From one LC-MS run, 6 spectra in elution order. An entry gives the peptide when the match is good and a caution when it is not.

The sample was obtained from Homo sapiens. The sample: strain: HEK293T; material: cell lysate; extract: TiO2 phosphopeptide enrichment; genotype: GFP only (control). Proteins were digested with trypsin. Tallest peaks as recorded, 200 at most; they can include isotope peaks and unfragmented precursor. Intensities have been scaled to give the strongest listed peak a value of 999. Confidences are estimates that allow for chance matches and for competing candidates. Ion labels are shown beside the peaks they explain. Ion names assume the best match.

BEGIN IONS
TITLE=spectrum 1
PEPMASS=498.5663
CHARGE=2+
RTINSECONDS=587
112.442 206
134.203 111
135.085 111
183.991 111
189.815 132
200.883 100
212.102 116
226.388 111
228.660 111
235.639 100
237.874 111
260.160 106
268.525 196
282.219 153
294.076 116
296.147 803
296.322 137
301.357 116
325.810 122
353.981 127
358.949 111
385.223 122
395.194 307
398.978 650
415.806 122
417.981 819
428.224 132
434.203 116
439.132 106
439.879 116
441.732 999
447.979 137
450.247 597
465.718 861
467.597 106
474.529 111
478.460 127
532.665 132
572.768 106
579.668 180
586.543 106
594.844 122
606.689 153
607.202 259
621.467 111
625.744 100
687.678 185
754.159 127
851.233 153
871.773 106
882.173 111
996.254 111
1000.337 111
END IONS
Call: no peptide assigned
Precursor neutral mass: 995.118 Da

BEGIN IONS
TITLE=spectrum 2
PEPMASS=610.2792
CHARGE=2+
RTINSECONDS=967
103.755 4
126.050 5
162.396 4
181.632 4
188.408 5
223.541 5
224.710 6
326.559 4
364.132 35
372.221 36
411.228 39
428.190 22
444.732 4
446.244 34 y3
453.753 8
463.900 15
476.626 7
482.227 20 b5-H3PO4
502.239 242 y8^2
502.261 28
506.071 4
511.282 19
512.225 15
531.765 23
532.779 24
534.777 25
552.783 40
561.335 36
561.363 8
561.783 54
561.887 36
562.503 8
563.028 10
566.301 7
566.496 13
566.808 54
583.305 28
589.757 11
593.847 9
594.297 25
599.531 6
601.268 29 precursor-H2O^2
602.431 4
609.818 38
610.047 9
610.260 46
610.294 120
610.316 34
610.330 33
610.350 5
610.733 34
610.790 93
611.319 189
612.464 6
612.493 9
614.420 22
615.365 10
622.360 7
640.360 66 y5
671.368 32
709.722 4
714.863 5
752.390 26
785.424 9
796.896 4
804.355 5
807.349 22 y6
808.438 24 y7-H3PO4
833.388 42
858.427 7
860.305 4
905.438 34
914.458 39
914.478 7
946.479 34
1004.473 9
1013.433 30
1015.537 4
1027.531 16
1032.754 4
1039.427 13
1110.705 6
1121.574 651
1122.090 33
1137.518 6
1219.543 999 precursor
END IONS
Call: SEPVS[+79.9663]PPRDR (confidence 75%) or anything else (confidence 25%)
Precursor neutral mass: 1218.544 Da

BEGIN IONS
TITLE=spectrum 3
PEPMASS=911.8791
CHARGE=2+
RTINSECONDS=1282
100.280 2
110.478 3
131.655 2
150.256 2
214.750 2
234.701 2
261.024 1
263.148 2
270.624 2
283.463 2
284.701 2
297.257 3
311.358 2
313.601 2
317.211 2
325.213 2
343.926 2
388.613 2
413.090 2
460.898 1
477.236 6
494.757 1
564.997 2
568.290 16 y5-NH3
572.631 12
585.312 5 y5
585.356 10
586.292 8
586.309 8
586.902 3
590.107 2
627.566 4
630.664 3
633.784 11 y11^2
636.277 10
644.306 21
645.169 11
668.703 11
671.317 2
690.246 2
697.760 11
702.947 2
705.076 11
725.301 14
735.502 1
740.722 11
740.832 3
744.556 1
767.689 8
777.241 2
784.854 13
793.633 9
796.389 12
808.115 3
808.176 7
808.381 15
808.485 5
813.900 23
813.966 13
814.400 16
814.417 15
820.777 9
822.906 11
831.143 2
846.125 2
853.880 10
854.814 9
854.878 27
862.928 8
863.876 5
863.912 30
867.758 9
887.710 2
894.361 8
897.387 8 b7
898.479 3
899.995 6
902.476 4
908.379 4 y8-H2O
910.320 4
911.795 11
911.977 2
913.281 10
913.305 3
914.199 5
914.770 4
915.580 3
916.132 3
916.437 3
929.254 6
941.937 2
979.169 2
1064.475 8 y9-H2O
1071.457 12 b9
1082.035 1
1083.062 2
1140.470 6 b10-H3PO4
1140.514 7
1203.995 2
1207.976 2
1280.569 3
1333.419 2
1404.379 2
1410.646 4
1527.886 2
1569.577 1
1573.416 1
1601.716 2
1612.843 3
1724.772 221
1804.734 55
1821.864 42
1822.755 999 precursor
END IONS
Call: FLES[+79.9663]PSRSSS[+79.9663]PANQR (confidence 50%) or anything else (confidence 50%)
Precursor neutral mass: 1821.744 Da

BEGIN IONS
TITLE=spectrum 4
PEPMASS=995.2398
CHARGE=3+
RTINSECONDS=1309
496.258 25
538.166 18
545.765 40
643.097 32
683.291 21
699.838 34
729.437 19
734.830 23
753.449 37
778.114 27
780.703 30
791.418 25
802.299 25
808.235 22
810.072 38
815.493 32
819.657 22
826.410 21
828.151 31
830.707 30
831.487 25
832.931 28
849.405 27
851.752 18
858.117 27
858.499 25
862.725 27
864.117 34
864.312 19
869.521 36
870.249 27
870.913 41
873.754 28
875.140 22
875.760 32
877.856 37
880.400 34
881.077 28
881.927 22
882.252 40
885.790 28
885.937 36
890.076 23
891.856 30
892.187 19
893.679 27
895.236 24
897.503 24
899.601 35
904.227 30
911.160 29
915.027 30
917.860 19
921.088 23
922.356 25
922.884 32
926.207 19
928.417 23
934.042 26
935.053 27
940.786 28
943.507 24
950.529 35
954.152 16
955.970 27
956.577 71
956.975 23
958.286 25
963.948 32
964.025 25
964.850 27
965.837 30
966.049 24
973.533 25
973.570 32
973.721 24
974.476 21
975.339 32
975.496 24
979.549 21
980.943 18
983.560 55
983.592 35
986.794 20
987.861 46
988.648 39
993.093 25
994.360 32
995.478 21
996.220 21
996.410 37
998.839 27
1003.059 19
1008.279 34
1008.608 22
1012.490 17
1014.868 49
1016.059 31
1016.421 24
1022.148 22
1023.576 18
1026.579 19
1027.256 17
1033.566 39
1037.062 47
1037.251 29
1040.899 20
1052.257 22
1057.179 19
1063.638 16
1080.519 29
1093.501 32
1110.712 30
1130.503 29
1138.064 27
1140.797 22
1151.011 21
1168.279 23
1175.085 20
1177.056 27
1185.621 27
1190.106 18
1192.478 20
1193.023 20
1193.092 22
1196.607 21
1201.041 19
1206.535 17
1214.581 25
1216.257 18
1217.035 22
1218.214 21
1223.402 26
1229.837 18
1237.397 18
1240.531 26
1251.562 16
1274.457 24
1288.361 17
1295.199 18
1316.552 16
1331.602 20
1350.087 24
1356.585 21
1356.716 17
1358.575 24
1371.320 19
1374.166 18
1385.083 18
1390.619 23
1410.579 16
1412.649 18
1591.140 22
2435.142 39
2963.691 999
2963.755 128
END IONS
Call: unassigned
Precursor neutral mass: 2982.698 Da

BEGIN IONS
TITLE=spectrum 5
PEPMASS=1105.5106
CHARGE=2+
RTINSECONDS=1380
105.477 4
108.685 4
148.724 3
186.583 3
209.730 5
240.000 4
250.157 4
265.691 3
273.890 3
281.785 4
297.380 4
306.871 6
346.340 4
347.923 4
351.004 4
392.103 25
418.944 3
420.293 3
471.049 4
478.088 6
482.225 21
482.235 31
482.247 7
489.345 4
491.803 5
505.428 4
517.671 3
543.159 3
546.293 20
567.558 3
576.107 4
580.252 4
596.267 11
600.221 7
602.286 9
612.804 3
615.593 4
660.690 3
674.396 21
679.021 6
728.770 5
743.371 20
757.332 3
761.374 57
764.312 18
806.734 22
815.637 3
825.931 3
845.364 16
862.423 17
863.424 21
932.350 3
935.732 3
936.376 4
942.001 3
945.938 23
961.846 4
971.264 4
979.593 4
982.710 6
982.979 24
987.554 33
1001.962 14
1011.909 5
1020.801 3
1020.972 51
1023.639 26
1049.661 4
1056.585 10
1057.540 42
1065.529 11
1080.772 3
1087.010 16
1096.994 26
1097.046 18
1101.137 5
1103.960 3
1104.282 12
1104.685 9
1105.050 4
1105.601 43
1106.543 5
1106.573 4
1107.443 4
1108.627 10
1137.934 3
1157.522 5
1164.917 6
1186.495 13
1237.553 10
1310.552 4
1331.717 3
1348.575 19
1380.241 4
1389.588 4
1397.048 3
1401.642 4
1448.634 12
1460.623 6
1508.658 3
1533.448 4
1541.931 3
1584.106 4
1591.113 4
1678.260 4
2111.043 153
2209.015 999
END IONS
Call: not identified
Precursor neutral mass: 2209.007 Da

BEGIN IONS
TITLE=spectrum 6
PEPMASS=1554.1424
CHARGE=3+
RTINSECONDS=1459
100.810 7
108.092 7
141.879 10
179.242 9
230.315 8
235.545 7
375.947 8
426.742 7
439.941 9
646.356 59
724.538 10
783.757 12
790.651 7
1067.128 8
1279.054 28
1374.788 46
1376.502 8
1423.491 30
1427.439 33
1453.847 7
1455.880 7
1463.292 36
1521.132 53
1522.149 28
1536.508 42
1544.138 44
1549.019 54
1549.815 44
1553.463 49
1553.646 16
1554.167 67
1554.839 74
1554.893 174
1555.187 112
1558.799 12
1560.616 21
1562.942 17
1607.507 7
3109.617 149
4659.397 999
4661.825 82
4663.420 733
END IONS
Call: unassigned
Precursor neutral mass: 4659.405 Da